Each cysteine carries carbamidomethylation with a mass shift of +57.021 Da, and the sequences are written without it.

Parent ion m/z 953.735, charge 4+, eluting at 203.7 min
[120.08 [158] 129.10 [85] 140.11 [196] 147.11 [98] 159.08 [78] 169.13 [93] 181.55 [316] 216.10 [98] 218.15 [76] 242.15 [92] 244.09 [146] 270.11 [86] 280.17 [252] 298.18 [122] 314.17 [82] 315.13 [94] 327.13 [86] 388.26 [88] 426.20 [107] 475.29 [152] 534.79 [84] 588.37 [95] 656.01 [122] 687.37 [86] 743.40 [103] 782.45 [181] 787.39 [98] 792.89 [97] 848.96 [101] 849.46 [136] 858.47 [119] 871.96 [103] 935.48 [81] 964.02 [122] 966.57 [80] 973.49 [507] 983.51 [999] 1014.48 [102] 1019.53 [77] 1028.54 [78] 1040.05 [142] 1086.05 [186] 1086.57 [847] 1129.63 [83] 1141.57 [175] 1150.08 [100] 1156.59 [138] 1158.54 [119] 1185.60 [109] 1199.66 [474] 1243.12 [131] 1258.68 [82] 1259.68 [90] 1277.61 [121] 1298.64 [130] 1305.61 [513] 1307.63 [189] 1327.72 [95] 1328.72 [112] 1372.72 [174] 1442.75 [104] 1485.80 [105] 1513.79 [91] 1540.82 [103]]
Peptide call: no confident match
Precursor neutral mass: 3810.911 Da

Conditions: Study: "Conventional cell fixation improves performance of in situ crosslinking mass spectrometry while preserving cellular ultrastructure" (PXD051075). The study covers Escherichia coli and Homo sapiens. The study tests whether pre-fixing cells with 4% formaldehyde, optionally followed by Triton X-100 permeabilization, preserves cell structure and improves in situ protein labeling and crosslinking for crosslinking mass spectrometry. These runs are monovalent NHS-ester labeling experiments in A549 lung carcinoma cells, comparing live cells with formaldehyde-fixed and fixed plus permeabilized cells, to measure the percent of the proteome labeled. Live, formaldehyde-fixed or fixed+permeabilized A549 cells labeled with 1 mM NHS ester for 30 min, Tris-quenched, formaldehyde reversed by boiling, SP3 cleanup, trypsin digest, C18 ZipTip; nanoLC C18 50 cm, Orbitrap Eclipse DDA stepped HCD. The digesting enzyme was trypsin. Measured on Orbitrap Eclipse (HCD).